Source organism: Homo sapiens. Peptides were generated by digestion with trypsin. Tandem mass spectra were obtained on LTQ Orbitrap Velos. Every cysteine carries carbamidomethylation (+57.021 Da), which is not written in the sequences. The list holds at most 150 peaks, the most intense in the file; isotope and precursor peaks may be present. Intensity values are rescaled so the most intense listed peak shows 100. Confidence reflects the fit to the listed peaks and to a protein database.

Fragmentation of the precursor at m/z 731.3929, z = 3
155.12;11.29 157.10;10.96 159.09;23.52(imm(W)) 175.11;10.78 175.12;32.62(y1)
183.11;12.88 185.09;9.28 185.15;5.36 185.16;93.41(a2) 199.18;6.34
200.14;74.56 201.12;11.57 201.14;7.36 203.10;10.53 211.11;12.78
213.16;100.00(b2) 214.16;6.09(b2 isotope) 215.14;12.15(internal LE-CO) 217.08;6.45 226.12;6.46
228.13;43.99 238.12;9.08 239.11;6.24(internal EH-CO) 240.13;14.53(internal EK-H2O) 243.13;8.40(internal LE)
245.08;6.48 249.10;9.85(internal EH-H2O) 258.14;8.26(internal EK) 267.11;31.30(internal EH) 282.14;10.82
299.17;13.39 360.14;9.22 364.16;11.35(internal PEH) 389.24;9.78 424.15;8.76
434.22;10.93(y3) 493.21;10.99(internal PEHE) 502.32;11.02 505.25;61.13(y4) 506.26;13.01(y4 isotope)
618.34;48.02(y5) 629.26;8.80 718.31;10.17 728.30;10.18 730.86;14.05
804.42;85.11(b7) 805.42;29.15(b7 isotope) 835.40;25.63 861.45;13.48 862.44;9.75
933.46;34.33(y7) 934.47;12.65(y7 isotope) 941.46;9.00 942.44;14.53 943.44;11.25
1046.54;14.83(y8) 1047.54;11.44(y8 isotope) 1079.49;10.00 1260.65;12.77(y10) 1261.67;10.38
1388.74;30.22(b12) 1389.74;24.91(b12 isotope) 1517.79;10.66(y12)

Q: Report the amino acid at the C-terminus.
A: Arginine (R).

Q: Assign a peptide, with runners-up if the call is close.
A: VLVPEHEKDVLEWIACVR, 0.99
Probably co-isolated: NLATTVTEEILEK, 2+, precursor 730.90. Ions: b2 228.13, b3 299.17, y3 389.24, y4 502.32, y7 861.45